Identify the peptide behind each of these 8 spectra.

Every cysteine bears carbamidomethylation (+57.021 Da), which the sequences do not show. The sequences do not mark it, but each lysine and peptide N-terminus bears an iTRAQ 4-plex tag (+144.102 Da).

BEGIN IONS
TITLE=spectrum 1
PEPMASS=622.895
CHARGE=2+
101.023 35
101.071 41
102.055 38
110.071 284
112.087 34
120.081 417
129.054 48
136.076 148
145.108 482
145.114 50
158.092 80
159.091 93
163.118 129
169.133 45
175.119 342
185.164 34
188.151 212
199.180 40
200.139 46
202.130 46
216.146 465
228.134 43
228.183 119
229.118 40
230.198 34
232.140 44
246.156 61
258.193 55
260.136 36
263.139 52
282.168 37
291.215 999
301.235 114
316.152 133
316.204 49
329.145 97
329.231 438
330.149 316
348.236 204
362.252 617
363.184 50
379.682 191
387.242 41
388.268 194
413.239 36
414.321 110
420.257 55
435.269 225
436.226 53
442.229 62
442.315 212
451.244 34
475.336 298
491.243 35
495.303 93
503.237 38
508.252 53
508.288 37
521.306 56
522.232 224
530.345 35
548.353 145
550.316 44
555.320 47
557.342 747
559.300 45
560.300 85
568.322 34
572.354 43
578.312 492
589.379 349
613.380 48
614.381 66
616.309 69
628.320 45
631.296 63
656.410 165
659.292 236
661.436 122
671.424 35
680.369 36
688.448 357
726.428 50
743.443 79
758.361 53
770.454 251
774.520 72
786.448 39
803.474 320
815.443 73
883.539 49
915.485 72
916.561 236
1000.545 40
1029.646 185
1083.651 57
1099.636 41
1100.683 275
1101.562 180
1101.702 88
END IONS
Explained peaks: 291.22 -> y1; 362.25 -> y2; 475.34 -> y3; 589.38 -> y4; 688.45 -> y5; 803.47 -> y6; 916.56 -> y7; 1029.65 -> y8; 216.15 -> b1; 329.23 -> b2; 442.32 -> b3; 557.34 -> b4; 656.41 -> b5; 770.45 -> b6; 883.54 -> b7; 572.35 -> y4-17; 671.42 -> y5-17; 786.45 -> y6-17; 188.15 -> a1; 301.24 -> a2; 414.32 -> a3; 614.38 -> p-17^2; 200.14 -> int NL-28; 228.13 -> int NL; 229.12 -> int LD; 329.15 -> int DVN; 442.23 -> int LDVN; 145.11 -> whole tag
Candidate peptides: {"ALLDVNLAK": "99%"}
Bond coverage: 8 of 8
Protein: Dynein axonemal heavy chain 3 (Dnah3, Q8BW94)

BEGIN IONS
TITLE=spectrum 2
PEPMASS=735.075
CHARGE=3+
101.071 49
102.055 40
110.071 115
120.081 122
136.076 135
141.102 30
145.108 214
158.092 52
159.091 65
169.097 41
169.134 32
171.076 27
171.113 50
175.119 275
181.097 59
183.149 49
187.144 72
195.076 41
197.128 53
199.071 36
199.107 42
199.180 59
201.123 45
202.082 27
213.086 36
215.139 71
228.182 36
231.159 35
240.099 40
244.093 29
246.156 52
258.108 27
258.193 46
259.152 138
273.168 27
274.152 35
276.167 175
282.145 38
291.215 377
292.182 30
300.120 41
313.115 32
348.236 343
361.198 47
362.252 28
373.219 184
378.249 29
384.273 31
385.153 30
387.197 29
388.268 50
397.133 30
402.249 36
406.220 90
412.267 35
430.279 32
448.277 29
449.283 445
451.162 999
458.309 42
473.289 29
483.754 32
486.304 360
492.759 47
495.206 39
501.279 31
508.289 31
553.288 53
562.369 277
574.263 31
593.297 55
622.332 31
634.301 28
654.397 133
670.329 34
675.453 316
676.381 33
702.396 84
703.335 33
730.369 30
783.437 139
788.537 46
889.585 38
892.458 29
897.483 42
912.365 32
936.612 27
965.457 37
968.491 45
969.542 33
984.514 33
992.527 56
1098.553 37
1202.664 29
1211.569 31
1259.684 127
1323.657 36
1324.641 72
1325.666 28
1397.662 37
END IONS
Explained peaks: 291.22 -> y1; 348.24 -> y2; 449.28 -> y3; 562.37 -> y4; 675.45 -> y5; 788.54 -> y6; 889.59 -> y7; 258.19 -> b1; 373.22 -> b2; 486.30 -> b3; 654.40 -> b5; 783.44 -> b6; 897.48 -> b7; 984.51 -> b8; 1098.55 -> b9; 1202.66 -> y10-17; 1397.66 -> b12-18; 458.31 -> a3; 102.06 -> immonium E; 145.11 -> whole tag
Candidate peptides: {"IDLPAENSNSETIIITGK": "99%"}
Bond coverage: 15 of 17
Protein: Vigilin (Hdlbp, Q8VDJ3)

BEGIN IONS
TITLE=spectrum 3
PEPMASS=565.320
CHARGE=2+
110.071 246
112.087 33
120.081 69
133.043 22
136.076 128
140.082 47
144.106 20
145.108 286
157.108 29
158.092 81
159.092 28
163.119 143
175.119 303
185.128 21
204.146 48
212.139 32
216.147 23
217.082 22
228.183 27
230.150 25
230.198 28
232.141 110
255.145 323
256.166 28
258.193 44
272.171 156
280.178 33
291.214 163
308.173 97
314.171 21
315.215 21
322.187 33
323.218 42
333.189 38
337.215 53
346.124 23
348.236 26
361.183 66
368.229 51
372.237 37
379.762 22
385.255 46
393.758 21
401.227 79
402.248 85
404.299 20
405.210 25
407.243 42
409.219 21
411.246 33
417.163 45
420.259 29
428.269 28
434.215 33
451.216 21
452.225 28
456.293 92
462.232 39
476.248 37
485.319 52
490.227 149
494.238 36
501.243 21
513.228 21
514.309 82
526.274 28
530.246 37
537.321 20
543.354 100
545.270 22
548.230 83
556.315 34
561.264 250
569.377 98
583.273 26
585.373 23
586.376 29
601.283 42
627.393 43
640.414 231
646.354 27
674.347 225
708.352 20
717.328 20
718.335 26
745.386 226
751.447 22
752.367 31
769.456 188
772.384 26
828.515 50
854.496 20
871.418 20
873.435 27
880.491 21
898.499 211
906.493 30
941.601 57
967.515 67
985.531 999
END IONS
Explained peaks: 175.12 -> y1; 272.17 -> y2; 385.26 -> y3; 456.29 -> y4; 569.38 -> y5; 640.41 -> y6; 769.46 -> y7; 898.50 -> y8; 232.14 -> b1; 361.18 -> b2; 490.23 -> b3; 561.26 -> b4; 674.35 -> b5; 745.39 -> b6; 157.11 -> y1-18; 158.09 -> y1-17; 255.15 -> y2-17; 368.23 -> y3-17; 751.45 -> y7-18; 880.49 -> y8-18; 204.15 -> a1; 333.19 -> a2; 462.23 -> a3; 646.35 -> a5; 556.32 -> p-18^2; 185.13 -> int AL; 256.17 -> int ALA; 314.17 -> int EAL; 112.09 -> immonium R-17; 145.11 -> whole tag
Candidate peptides: {"SEEALALPR": "99%"}
Bond coverage: 8 of 8
Protein: Bifunctional epoxide hydrolase 2 (Ephx2, P34914)

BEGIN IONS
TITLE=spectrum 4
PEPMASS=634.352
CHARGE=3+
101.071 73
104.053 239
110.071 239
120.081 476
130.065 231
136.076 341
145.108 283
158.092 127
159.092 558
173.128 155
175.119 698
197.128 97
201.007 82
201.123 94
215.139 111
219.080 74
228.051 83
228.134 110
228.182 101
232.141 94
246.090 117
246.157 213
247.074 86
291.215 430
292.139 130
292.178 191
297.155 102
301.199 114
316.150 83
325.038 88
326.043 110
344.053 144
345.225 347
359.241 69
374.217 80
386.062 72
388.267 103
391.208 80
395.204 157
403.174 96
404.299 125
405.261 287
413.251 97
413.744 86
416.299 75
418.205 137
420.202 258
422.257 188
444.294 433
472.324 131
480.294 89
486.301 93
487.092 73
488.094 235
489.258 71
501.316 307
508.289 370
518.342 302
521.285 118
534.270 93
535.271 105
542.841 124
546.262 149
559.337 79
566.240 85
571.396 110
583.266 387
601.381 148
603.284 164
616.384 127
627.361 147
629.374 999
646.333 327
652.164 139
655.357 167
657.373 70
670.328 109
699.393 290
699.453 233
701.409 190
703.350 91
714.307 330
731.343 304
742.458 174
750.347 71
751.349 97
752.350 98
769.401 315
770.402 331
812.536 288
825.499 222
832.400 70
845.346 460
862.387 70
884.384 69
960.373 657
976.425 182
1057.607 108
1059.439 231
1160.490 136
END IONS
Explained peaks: 175.12 -> y1; 359.24 -> y3; 472.32 -> y4; 571.40 -> y5; 699.45 -> y6; 812.54 -> y7; 232.14 -> b1; 418.21 -> b3; 546.26 -> b4; 603.28 -> b5; 731.34 -> b6; 862.39 -> b7; 976.43 -> b8; 158.09 -> y1-17; 714.31 -> b6-17; 845.35 -> b7-17; 703.35 -> a6; 101.07 -> immonium Q; 104.05 -> immonium M; 145.11 -> whole tag
Candidate peptides: {"SADQGQMNILQVLAIR": "99%"}
Bond coverage: 13 of 15
Protein: DC-STAMP domain-containing protein 2 (Dcst2, A0A140LIJ0)

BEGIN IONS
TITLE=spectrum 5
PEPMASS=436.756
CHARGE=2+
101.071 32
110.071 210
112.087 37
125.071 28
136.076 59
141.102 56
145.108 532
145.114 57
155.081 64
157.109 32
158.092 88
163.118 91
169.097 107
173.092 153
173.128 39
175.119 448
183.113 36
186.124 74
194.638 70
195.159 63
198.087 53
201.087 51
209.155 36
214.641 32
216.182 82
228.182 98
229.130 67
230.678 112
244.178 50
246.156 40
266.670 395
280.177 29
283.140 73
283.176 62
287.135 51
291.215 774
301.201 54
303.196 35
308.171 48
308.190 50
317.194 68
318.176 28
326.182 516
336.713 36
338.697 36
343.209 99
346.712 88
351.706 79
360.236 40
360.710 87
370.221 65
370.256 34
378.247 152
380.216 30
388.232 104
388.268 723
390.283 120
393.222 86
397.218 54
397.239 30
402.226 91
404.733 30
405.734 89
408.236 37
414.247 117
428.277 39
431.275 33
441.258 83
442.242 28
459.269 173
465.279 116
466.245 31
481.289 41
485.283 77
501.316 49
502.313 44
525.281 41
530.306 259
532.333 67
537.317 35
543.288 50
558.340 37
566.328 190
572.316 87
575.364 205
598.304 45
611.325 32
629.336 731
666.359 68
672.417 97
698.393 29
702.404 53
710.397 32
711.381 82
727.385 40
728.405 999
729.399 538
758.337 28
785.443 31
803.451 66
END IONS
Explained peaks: 175.12 -> y1; 246.16 -> y2; 343.21 -> y3; 414.25 -> y4; 485.28 -> y5; 572.32 -> y6; 629.34 -> y7; 244.18 -> b1; 301.20 -> b2; 388.23 -> b3; 459.27 -> b4; 530.31 -> b5; 698.39 -> b7; 157.11 -> y1-18; 158.09 -> y1-17; 229.13 -> y2-17; 326.18 -> y3-17; 397.22 -> y4-17; 611.33 -> y7-18; 370.22 -> b3-18; 441.26 -> b4-18; 216.18 -> a1; 360.24 -> a3; 431.28 -> a4; 502.31 -> a5; 287.14 -> int GSAA; 112.09 -> immonium R-17; 145.11 -> whole tag
Candidate peptides: {"VGSAAPAR": "99%"}
Bond coverage: 7 of 7
Protein: Family with sequence similarity 8, member A1 (Fam8a1, Q3URQ4)

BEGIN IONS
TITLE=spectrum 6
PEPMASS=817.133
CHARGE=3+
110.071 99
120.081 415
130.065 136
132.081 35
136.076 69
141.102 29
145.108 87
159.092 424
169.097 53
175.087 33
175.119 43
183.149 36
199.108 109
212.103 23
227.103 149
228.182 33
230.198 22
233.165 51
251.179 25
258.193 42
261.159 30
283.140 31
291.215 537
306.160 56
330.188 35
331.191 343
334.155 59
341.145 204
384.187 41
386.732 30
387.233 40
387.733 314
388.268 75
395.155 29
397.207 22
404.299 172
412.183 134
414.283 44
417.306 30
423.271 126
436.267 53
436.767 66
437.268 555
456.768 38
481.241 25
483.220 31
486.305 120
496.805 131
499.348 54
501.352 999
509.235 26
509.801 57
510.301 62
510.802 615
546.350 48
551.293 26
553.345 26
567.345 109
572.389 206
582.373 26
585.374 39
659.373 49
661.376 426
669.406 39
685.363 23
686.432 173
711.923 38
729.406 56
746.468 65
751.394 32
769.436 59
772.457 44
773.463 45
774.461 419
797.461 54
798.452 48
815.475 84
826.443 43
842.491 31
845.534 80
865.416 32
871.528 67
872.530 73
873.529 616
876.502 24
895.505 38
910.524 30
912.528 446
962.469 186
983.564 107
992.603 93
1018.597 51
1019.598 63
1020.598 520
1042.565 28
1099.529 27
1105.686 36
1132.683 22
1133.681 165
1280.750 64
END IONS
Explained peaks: 291.22 -> y1; 404.30 -> y2; 501.35 -> y3; 251.18 -> y3^2; 572.39 -> y4; 686.43 -> y5; 815.48 -> y6; 912.53 -> y7; 456.77 -> y7^2; 983.56 -> y8; 417.31 -> b1; 546.35 -> b2; 661.38 -> b3; 331.19 -> b3^2; 774.46 -> b4; 387.73 -> b4^2; 873.53 -> b5; 437.27 -> b5^2; 1020.60 -> b6; 510.80 -> b6^2; 1133.68 -> b7; 567.35 -> b7^2; 1280.75 -> b8; 769.44 -> b10^2; 669.41 -> y5-17; 797.46 -> y6-18; 798.45 -> y6-17; 895.51 -> y7-17; 746.47 -> a4; 845.53 -> a5; 992.60 -> a6; 1105.69 -> a7; 141.10 -> int AP-28; 169.10 -> int AP; 199.11 -> int PE-28; 227.10 -> int PE; 233.17 -> int FI-28; 261.16 -> int FI; 283.14 -> int NAP; 306.16 -> int FW-28; 334.16 -> int FW; 341.15 -> int PEN; 412.18 -> int APEN; 509.24 -> int PENAP; 120.08 -> immonium F; 159.09 -> immonium W; 145.11 -> whole tag
Candidate peptides: {"KEDLVFIFWAPENAPLK": "99%"}
Bond coverage: 16 of 16
Protein: Cofilin-1 (Cfl1, P18760)

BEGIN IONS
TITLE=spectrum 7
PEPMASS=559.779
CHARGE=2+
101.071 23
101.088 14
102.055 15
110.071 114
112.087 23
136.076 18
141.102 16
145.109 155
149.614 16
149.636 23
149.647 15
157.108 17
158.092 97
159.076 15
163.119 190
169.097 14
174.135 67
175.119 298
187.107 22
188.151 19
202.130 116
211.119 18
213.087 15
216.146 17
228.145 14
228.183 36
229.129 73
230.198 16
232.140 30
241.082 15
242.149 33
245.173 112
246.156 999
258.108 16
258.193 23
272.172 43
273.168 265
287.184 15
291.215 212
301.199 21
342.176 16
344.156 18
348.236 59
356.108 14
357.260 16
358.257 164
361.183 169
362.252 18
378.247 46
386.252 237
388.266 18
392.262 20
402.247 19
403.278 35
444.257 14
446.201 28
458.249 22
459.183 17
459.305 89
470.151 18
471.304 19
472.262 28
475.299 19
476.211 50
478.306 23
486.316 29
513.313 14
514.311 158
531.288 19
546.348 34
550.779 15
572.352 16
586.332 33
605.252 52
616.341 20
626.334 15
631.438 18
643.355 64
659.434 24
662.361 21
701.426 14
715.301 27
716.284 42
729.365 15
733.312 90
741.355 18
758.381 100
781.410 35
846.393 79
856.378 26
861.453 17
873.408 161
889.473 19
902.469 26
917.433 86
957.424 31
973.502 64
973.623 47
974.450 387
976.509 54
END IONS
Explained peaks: 175.12 -> y1; 246.16 -> y2; 361.18 -> y3; 476.21 -> y4; 605.25 -> y5; 733.31 -> y6; 846.39 -> y7; 917.43 -> y8; 202.13 -> b1; 273.17 -> b2; 386.25 -> b3; 514.31 -> b4; 643.36 -> b5; 758.38 -> b6; 873.41 -> b7; 157.11 -> y1-18; 158.09 -> y1-17; 228.15 -> y2-18; 229.13 -> y2-17; 344.16 -> y3-17; 459.18 -> y4-17; 715.30 -> y6-18; 716.28 -> y6-17; 741.36 -> b6-17; 856.38 -> b7-17; 174.14 -> a1; 245.17 -> a2; 358.26 -> a3; 486.32 -> a4; 550.78 -> p-18^2; 242.15 -> int LQ; 258.11 -> int QE; 101.07 -> immonium Q; 102.06 -> immonium E; 112.09 -> immonium R-17; 145.11 -> whole tag
Candidate peptides: {"GALQEDDAR": "99%"}
Bond coverage: 8 of 8
Protein: Testis-specific serine/threonine-protein kinase 1 (Tssk1b, Q61241)

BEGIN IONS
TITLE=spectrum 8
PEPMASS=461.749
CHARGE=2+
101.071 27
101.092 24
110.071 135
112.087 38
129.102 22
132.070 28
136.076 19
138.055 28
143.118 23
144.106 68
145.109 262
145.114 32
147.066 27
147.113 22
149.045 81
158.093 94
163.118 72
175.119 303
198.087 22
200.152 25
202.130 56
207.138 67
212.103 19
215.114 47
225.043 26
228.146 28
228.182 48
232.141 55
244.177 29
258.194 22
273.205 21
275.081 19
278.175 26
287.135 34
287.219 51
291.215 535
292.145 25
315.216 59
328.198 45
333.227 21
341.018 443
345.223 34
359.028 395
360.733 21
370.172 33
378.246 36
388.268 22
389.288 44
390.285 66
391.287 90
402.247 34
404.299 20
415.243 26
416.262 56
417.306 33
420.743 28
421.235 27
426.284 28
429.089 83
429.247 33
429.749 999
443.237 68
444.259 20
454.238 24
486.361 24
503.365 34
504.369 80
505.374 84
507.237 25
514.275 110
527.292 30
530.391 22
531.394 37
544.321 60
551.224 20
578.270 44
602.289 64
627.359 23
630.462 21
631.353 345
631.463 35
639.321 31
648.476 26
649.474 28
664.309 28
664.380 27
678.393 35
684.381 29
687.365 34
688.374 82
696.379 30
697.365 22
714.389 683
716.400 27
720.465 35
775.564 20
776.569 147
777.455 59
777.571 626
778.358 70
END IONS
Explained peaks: 175.12 -> y1; 232.14 -> y2; 345.22 -> y3; 416.26 -> y4; 544.32 -> y5; 631.35 -> y6; 292.15 -> b1; 507.24 -> b3; 578.27 -> b4; 158.09 -> y1-17; 215.11 -> y2-17; 328.20 -> y3-17; 527.29 -> y5-17; 443.24 -> b3-64; 514.28 -> b4-64; 627.36 -> b5-64; 684.38 -> b6-64; 429.75 -> p-64^2; 101.07 -> immonium Q; 112.09 -> immonium R-17; 145.11 -> whole tag
Candidate peptides: {"M[Oxidation]SQALGR": "90%"}
Bond coverage: 6 of 6
Protein: ATP-binding cassette sub-family D member 3 (Abcd3, P55096)

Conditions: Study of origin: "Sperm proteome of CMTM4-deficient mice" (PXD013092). Organism: Mus musculus. Experimental condition: material: sperm; itraq mix: Cmtm4 knockout and wild type. Proteins were cut into peptides with trypsin. The mass spectrometer was Q Exactive.